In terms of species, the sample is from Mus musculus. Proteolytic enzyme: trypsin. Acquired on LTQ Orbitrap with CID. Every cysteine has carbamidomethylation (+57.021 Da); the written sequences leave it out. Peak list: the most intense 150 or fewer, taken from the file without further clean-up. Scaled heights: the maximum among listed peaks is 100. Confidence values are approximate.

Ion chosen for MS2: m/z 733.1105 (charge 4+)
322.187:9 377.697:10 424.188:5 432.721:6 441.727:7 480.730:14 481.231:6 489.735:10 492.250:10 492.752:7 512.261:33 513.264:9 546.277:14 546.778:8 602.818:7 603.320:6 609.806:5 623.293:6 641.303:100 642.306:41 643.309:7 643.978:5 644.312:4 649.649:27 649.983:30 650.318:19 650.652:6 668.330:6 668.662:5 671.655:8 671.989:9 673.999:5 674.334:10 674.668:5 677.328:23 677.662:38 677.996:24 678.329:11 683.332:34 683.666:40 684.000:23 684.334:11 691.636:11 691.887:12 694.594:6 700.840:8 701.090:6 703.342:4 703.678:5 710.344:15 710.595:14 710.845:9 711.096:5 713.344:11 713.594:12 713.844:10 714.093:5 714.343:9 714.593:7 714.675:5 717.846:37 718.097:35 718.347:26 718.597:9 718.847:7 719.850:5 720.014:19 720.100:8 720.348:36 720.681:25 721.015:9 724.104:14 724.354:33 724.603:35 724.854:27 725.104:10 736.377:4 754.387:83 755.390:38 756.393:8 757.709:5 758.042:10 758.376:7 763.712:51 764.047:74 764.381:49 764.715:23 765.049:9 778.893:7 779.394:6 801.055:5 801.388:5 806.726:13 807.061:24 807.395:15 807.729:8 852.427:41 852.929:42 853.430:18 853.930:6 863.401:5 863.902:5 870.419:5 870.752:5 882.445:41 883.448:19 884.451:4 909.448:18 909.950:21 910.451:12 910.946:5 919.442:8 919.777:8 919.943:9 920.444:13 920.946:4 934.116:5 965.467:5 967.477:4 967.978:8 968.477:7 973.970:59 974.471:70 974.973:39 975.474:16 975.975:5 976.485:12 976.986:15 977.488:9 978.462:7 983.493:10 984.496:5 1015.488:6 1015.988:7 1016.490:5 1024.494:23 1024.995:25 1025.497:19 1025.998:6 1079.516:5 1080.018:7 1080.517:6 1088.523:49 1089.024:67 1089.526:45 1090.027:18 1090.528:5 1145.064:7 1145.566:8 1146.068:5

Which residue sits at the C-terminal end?
Arginine, i.e. R.

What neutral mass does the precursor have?
2928.413 Da = 4 × (m/z − 1.00728).

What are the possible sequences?
HPNGTQETILLNHTFNETQIEW(+3.99)FR (90%)

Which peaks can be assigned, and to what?
y2 at 322.187 | y3 at 512.261 | y4 at 641.303 | y5 at 754.387 | y5²⁺ at 377.697 | y6 at 882.445 | y6²⁺ at 441.727 | y7 at 983.493 | y7²⁺ at 492.250 | y13²⁺ at 863.401 | b9 at 978.462 | b9²⁺ at 489.735 | b10²⁺ at 546.277 | b11²⁺ at 602.818 | b14²⁺ at 778.893 | b15²⁺ at 852.427 | b16²⁺ at 909.448 | b17²⁺ at 973.970 | b17³⁺ at 649.649 | b18²⁺ at 1024.494 | b18³⁺ at 683.332 | b19²⁺ at 1088.523 | b20²⁺ at 1145.064 | b20³⁺ at 763.712 | b21³⁺ at 806.726 | y4-H2O at 623.293 | y5-H2O at 736.377 | y6-H2O²⁺ at 432.721 | y15-H2O²⁺ at 967.477 | y15-NH3²⁺ at 967.978 | b8-H2O²⁺ at 424.188 | b9-H2O²⁺ at 480.730 | b18-H2O²⁺ at 1015.488 | b19-H2O²⁺ at 1079.516 | b19-NH3²⁺ at 1080.018 | b9-H2O²⁺ 13C at 481.231 | y7²⁺ 13C at 492.752 | y3 13C at 513.264 | b10²⁺ 13C at 546.778 | b11²⁺ 13C at 603.320 | y4 13C at 642.306 | y4 13C2 at 643.309 | y4 13C3 at 644.312 | b17³⁺ 13C at 649.983 | b17³⁺ 13C2 at 650.318 | b17³⁺ 13C3 at 650.652 | b18³⁺ 13C at 683.666 | b18³⁺ 13C2 at 684.000 | b18³⁺ 13C3 at 684.334 | y5 13C at 755.390 | y5 13C2 at 756.393 | b20³⁺ 13C at 764.047 | b20³⁺ 13C2 at 764.381 | b20³⁺ 13C3 at 764.715 | b14²⁺ 13C at 779.394 | b21³⁺ 13C at 807.061 | b21³⁺ 13C2 at 807.395 | b21³⁺ 13C3 at 807.729 | b15²⁺ 13C at 852.929 | b15²⁺ 13C2 at 853.430 | b15²⁺ 13C3 at 853.930 | y13²⁺ 13C at 863.902 | y6 13C at 883.448 | y6 13C2 at 884.451 | b16²⁺ 13C at 909.950 | b16²⁺ 13C2 at 910.451 | b16²⁺ 13C3 at 910.946 | y15-NH3²⁺ 13C at 968.477 | b17²⁺ 13C at 974.471 | b17²⁺ 13C2 at 974.973 | b17²⁺ 13C3 at 975.474 | y7 13C at 984.496 | b18-H2O²⁺ 13C at 1015.988 | b18-H2O²⁺ 13C2 at 1016.490 | b18²⁺ 13C at 1024.995 | b18²⁺ 13C2 at 1025.497 | b18²⁺ 13C3 at 1025.998 | b19-NH3²⁺ 13C at 1080.517 | b19²⁺ 13C at 1089.024 | b19²⁺ 13C2 at 1089.526 | b19²⁺ 13C3 at 1090.027 | b20²⁺ 13C at 1145.566 | b20²⁺ 13C2 at 1146.068

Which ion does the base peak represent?
m/z 641.303 is labelled y4, which refers to the last 4 residues (EWFR), charge 1+.

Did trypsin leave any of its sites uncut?
Zero missed sites.

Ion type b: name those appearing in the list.
b9, b10, b11, b14, b15, b16, b17, b18, b19, b20 and b21.